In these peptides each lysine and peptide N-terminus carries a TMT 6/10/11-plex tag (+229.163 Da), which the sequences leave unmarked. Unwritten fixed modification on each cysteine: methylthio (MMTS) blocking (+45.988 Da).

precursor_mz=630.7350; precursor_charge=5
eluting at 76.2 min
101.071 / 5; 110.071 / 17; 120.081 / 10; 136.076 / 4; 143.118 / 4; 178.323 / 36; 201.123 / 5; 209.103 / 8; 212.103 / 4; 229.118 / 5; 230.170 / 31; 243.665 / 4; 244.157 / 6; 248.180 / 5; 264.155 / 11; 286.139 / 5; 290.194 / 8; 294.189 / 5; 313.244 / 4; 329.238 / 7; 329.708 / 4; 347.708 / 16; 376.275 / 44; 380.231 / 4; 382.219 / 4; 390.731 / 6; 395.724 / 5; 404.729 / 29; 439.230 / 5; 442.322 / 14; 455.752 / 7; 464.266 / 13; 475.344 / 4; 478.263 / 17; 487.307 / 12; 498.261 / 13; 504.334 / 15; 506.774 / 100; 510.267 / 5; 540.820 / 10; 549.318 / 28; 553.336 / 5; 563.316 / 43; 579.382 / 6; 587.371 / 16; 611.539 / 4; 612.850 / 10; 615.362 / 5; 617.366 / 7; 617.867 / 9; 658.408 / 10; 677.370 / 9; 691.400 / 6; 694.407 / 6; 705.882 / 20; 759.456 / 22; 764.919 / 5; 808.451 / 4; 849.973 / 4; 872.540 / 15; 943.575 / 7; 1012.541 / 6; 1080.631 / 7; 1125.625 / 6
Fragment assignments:
| m/z | ion |
|---|---|
| 376.275 | y1 |
| 504.334 | y2 |
| 329.238 | b1 |
| 442.322 | b2 |
| 579.382 | b3 |
| 290.194 | b3^2 |
| 694.407 | b4 |
| 347.708 | b4^2 |
| 808.451 | b5 |
| 404.729 | b5^2 |
| 478.263 | b6^2 |
| 1012.541 | b7 |
| 506.774 | b7^2 |
| 1125.625 | b8 |
| 563.316 | b8^2 |
| 612.850 | b9^2 |
| 677.370 | b10^2 |
| 705.882 | b11^2 |
| 487.307 | y2-NH3 |
| 244.157 | y2-NH3^2 |
| 587.371 | y3-H3PO4 |
| 294.189 | y3-H3PO4^2 |
| 658.408 | y4-H3PO4 |
| 329.708 | y4-H3PO4^2 |
| 759.456 | y5-H3PO4 |
| 380.231 | y5-H3PO4^2 |
| 872.540 | y6-H3PO4 |
| 943.575 | y7-H3PO4 |
| 1080.631 | y8-H3PO4 |
| 540.820 | y8-H3PO4^2 |
| 691.400 | y11-H3PO4^2 |
| 764.919 | y12-H3PO4^2 |
| 849.973 | y14-H3PO4^2 |
| 395.724 | b5-H2O^2 |
| 498.261 | b7-NH3^2 |
| 201.123 | int(TV) |
| 209.103 | int(HA) |
| 229.118 | int(VE) |
| 286.139 | int(VEG) |
| 439.230 | int(TTVH) |
| 101.071 | Imm-Q |
| 110.071 | Imm-H |
| 120.081 | Imm-F |
| 230.170 | intact tag |
Peptide call: VIHDNFGIVEGLM(ox)TTVHAITAT(ph)QK (0.99)
Molecular formula: C131[13C]8H228N33[15N]2O43PS
Monoisotopic mass: 3148.6398 Da
Matched intensity: 78%
Backbone bonds with an ion: 13 of 23
Stretches of unproven order: L12-T22

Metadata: This sample is of Mus musculus origin. Sample details: strain: C57BL/6J; material: quadriceps muscle; extract: TiO2 phosphopeptide enrichment (acetyl-lysine flow-through); sex: male; mixed groups: young, aged, aged + Corylin, pooled reference. For digestion, trypsin was used. Analysis was carried out on Orbitrap Fusion Lumos.